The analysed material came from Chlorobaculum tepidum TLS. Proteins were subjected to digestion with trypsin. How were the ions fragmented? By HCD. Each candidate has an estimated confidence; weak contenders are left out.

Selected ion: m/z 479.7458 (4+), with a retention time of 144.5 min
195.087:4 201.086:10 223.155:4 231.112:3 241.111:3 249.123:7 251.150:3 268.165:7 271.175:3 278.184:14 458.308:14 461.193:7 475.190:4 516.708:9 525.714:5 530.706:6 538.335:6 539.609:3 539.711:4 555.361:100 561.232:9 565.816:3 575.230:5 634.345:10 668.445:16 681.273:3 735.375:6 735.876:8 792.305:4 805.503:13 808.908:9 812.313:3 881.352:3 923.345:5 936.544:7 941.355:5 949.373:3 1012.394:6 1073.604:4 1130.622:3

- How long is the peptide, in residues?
  Length: 17 residues.

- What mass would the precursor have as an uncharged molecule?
  It comes to 1914.954 Da, via (m/z − 1.00728) × 4.

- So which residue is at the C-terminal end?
  Arginine (R)

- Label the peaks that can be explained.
  458.308 → y4
555.361 → y5 +P
278.184 → y5²⁺
668.445 → y6 +L
805.503 → y7 +H
936.544 → y8 +M
1073.604 → y9 +H
1130.622 → y10 +G
565.816 → y10²⁺
634.345 → y11²⁺ +H
735.375 → y13²⁺ +SD
808.908 → y14²⁺ +F
539.609 → y14³⁺
271.175 → y2-NH3
538.335 → y5-NH3
195.087 → int. HG
201.086 → int. AE
223.155 → int. HL-CO
251.150 → int. HL
268.165 → int. LPG
735.876 → y13²⁺ M+1

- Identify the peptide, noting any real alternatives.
  VAEFSDHGHMHLPGLLR
Certainty: high, 99%

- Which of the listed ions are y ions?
  y4, y5, y6, y7, y8, y9, y10, y11, y13 and y14.